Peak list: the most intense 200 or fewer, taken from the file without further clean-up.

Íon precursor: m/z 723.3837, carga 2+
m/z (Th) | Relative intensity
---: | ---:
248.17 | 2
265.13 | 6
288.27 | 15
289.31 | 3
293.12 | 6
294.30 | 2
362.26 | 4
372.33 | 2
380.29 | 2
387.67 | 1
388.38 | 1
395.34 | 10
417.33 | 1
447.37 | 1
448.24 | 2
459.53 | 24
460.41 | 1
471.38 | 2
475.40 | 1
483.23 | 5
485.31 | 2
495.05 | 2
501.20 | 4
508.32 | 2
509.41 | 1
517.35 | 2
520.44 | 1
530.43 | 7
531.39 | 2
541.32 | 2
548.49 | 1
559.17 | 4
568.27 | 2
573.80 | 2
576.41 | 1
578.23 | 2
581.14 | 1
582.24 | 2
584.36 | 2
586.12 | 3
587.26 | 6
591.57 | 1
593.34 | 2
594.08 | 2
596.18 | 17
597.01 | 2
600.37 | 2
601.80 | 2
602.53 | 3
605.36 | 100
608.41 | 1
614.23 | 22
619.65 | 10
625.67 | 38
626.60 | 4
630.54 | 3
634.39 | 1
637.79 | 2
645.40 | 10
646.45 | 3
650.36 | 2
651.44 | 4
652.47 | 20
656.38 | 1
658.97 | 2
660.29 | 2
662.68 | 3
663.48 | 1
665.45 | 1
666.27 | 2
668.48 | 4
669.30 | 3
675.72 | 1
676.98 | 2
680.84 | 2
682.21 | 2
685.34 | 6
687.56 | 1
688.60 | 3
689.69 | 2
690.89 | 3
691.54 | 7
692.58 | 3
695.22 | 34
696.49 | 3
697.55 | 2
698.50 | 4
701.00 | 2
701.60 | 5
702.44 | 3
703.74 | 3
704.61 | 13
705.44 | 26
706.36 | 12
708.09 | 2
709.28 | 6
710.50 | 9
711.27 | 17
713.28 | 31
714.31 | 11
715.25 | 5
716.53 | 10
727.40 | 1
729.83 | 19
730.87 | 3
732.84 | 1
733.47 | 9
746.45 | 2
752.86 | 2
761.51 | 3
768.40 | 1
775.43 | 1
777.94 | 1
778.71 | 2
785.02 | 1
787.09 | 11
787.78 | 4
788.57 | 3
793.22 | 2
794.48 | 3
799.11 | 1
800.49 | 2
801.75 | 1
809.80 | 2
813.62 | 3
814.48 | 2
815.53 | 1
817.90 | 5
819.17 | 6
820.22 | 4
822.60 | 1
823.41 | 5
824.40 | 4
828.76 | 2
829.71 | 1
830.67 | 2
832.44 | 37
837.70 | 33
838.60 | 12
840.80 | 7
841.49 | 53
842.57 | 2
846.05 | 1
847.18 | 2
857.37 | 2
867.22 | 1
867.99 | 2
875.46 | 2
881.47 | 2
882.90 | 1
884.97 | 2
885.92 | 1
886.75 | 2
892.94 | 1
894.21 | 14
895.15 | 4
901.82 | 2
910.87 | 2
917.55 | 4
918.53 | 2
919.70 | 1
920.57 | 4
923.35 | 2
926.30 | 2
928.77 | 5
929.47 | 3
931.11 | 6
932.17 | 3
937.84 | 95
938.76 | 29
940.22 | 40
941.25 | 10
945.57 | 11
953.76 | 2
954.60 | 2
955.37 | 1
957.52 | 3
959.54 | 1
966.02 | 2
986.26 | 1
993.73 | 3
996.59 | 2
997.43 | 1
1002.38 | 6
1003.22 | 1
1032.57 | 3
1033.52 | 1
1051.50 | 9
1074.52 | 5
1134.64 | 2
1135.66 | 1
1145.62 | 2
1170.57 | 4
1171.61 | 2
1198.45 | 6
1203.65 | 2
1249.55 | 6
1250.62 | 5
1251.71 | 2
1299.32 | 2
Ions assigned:
y3 +M[Oxidation]TK: 395.34
y5 +PI: 605.36
y6 +Q: 733.47
y7 +V: 832.44
y8 +I: 945.57
y9 +E: 1074.52
b4: 501.20
b5 +I: 614.23
b6 +V: 713.28
b7 +Q: 841.49
b9 +PI: 1051.50
b4-H2O: 483.23
b5-H2O: 596.18
b7-H2O: 823.41
b8-H2O: 920.57
b5-H2O M+1: 597.01
b7 M+1: 842.57
Peptide call: ELEEIVQPIM[Oxidation]TK
P(correct): 99%
Elemental formula: C63H108N14O22S; Monoisotopic mass: 1444.7483 Da; Matched intensity: 26%; Observed mass: 1444.753 Da

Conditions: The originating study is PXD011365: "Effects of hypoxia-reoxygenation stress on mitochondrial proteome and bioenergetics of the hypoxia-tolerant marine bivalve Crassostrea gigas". Sample from Magallana gigas. Sample details: material: gill mitochondria. The protease used was trypsin. Fragmentation by CID. Fragments were measured at unit resolution, so match them within 0.5 m/z.